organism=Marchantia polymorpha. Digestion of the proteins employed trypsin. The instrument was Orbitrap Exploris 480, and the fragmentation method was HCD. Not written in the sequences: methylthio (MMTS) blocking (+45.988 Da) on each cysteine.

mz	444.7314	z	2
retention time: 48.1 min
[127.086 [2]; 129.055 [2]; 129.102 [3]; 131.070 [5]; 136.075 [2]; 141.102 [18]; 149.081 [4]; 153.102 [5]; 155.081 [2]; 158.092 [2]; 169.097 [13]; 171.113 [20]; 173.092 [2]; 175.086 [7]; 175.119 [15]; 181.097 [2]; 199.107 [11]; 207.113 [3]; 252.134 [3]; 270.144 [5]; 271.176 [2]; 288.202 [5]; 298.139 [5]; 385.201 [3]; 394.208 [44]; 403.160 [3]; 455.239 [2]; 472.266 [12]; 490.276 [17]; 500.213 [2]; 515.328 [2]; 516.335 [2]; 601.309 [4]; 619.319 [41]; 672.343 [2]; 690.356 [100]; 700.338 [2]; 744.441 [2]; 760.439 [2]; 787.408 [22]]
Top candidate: TPAEW(+15.99)LR (90%)
Modified residues: oxidation on W5
Formula: C40H61N11O12
Precursor mass error: -2.1 ppm
Bond coverage: 6 of 6
Measured neutral mass: 887.448 Da
Fragment ions: 690.356 is y5, 394.208 is y6^2, 619.319 is y4, 787.408 is y6, 171.113 is a2, 141.102 is int. PA-CO, 490.276 is y3, 175.119 is y1, 169.097 is int. PA, 472.266 is y3-H2O, 199.107 is b2, 298.139 is int. PAE, 288.202 is y2, 270.144 is b3, 601.309 is y4-H2O, 252.134 is b3-H2O, 403.160 is int. AEW(+15.99), 385.201 is y6-H2O^2, 500.213 is int. PAEW(+15.99), 672.343 is y5-H2O, 181.097 is b2-H2O, 271.176 is y2-NH3, 158.092 is y1-NH3